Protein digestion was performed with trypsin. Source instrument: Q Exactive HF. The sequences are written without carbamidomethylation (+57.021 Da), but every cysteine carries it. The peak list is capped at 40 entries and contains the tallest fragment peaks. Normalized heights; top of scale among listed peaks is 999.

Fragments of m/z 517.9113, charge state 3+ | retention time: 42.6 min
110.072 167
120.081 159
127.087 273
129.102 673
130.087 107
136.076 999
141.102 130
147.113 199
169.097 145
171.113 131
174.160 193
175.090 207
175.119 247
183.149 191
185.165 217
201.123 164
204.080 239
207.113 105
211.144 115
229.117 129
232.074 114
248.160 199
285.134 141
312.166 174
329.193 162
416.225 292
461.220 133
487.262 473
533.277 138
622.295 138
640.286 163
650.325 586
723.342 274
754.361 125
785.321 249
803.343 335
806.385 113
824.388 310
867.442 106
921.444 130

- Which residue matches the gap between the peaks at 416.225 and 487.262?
  The gap is 71.037, which matches alanine (A), residue mass 71.037.

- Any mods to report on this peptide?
  No reportable modification.

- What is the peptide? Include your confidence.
  HFDGTTGSVYASPGR (99%)

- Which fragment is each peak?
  {"175.119": "y1 +R", "329.193": "y3 +PG", "416.225": "y4 +S", "487.262": "y5 +A", "650.325": "y6 +Y", "285.134": "b2 +HF", "312.166": "y3-NH3", "785.321": "b8-H2O", "110.072": "imm H", "120.081": "imm F", "136.076": "imm Y"}
Likely also present: IPTTFENGR (2+, m/z 517.77): b2 211.144, y5 622.295, y6 723.342, y7 824.388, y8 921.444